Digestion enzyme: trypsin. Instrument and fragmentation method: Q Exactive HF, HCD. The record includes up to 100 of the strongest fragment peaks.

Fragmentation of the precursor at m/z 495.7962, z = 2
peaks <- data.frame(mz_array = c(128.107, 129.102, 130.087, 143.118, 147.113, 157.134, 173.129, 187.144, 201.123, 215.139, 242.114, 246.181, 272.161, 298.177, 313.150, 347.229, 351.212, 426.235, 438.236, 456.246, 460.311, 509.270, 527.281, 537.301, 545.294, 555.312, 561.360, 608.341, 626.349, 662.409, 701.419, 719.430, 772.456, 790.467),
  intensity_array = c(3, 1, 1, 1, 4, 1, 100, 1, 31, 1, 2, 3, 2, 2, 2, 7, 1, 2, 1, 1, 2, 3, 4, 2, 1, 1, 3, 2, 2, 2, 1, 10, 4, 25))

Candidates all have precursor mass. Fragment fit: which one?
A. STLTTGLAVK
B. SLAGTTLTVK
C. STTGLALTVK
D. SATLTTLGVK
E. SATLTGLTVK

The answer is SLAGTTLTVK, option B. Matches among the b and y ions: 2 for A, 10 for B, 4 for C, 2 for D and 4 for E.

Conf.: confident
Fragment ions: [(173.13, "a2"), (201.12, "b2"), (790.47, "y8"), (719.43, "y7"), (347.23, "y3"), (147.11, "y1"), (772.46, "y8-H2O"), (561.36, "y5"), (246.18, "y2"), (460.31, "y4"), (626.35, "b7-H2O"), (272.16, "b3"), (662.41, "y6"), (701.42, "y7-H2O"), (215.14, "internal TL"), (129.10, "y1-H2O"), (351.21, "y7-H2O 2+"), (130.09, "y1-NH3"), (187.14, "internal TL-CO")]